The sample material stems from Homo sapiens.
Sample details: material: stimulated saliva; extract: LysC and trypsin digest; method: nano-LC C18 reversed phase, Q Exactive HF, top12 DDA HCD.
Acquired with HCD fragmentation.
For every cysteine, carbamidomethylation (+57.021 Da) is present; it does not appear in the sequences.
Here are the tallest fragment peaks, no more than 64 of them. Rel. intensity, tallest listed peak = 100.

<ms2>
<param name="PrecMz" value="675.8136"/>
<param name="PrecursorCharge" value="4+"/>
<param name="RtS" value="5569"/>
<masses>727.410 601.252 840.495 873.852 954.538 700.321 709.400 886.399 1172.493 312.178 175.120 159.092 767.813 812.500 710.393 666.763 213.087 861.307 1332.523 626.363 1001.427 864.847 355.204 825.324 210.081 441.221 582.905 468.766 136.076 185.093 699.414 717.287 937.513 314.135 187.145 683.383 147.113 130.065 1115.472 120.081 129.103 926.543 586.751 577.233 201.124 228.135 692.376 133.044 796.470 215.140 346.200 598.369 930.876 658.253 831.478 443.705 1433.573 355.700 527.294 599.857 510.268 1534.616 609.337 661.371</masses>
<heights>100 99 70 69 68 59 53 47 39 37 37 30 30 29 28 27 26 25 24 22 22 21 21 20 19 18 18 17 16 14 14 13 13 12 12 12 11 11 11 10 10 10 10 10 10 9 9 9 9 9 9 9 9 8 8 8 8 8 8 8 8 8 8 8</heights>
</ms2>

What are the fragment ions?
175.120 y1
312.178 y2
441.221 y3
601.252 y4
700.321 y5
886.399 y6
443.705 y6++
1001.427 y7
1115.472 y8
1172.493 y9
586.751 y9++
1332.523 y10
666.763 y10++
1433.573 y11
717.287 y11++
1534.616 y12
767.813 y12++
825.324 y13++
873.852 y14++
582.905 y14+++
930.876 y15++
658.253 y10-NH3++
864.847 y14-H2O++
129.103 a2
185.093 int(PD-CO)
187.145 int(TI-CO)
201.124 int(VT)
213.087 int(PD)
215.140 int(TI)
228.135 int(IN)
314.135 int(PDT)
133.044 imm(C(cam))
159.092 imm(W)

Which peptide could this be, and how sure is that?
GVIKEVTINPDTTCGNDWVCEHR 0.90

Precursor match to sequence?
Expected m/z 675.8181; deviation -6.6 ppm.